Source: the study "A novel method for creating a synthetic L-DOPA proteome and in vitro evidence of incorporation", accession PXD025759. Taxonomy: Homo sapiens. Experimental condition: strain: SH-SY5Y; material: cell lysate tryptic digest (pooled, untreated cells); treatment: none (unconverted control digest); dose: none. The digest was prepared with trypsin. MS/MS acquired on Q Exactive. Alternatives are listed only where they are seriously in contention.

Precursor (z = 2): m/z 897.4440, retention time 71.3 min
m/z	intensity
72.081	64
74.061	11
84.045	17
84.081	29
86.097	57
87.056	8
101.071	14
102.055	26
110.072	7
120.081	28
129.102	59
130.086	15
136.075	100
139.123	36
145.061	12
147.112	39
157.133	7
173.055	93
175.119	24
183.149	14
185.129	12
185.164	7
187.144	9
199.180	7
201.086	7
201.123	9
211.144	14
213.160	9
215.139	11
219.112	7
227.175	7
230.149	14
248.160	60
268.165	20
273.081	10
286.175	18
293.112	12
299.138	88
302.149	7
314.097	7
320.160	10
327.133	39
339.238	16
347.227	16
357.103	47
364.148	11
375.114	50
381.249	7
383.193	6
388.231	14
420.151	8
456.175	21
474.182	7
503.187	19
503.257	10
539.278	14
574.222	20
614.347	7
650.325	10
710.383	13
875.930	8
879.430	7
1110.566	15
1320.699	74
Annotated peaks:
m/z 173.055: b1
m/z 1320.699: y11
m/z 72.081: V immonium
m/z 248.160: y2
m/z 129.102: y1-H2O
m/z 86.097: L/I immonium
m/z 375.114: b3
m/z 357.103: b3-H2O
m/z 147.112: y1
m/z 84.081: K-NH3 immonium
m/z 120.081: F immonium
m/z 102.055: E immonium
m/z 456.175: b4-H2O
m/z 84.045: E-H2O immonium
m/z 347.227: y3
m/z 339.238: int. PLK
m/z 1110.566: y9
m/z 130.086: y1-NH3
m/z 183.149: int. PL-CO
m/z 230.149: y2-H2O
m/z 211.144: int. PL
m/z 710.383: y12^2+
m/z 145.061: a1
m/z 74.061: T immonium
m/z 201.123: int. VT
m/z 474.182: b4
Best hit: [Carbamyl]-ESDVPLKTEEFEVTK (0.85)
Mods: carbamylation on the N-terminus
Molecular formula: C78H124N18O30
Calculated mass: 1792.8731 Da
Intensity explained: 57%
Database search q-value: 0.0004
Organism: Homo sapiens
Neutral mass: 1792.873 Da
Order not fixed by the main ion series: S2-D3, P5-L6, K7-E12